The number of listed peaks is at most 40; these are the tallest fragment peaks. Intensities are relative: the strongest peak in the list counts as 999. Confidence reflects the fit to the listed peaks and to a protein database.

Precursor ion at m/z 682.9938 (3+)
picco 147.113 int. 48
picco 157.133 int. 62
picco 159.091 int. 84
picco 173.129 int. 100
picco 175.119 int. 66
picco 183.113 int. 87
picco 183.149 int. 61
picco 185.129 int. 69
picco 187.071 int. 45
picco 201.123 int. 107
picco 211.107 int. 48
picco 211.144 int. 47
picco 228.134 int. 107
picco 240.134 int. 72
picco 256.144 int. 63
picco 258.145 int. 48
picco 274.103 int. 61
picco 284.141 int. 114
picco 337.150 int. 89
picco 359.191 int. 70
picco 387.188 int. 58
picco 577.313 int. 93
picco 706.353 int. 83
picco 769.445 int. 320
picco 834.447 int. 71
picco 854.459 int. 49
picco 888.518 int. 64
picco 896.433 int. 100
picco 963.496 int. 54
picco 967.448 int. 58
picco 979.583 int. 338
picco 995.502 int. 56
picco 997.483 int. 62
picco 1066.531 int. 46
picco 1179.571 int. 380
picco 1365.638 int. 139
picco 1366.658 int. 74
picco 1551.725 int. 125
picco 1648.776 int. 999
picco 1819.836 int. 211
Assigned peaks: 159.091: imm(W), 173.129: internal SI-CO, 175.119: y1, 183.113: internal SI-H2O, 201.123: internal SI, 211.107: b2-NH3, 228.134: b2, 240.134: internal EK-H2O, 256.144: internal PW-CO, 258.145: internal EK, 284.141: internal PW, 387.188: internal EEK, 577.313: y5, 706.353: y6, 834.447: y7, 963.496: y8, 967.448: y16(2+), 1179.571: y10, 1365.638: y11, 1551.725: y12, 1648.776: y13, 1819.836: y15
Top hit: LNGNPWWSEEKESIMAR (confidence 0.99)
Mods: none
Monoisotopic mass: 2045.9629 Da
Share of listed intensity explained: 66%
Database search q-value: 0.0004
From protein: Uncharacterized protein (NEMVEDRAFT_v1g162633, A7RTU8)
Protein positions: 53-69
Precursor neutral mass: 2045.960 Da
Order not fixed by the main ion series: G3-N4, S8-E9, S13-A16

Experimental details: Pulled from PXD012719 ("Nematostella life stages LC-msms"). Species of origin: Nematostella vectensis. enzyme=trypsin. Instrument for these spectra: Q Exactive. The peak lists were processed by MaxQuant, which moves fragments of known charge to their 1+ m/z.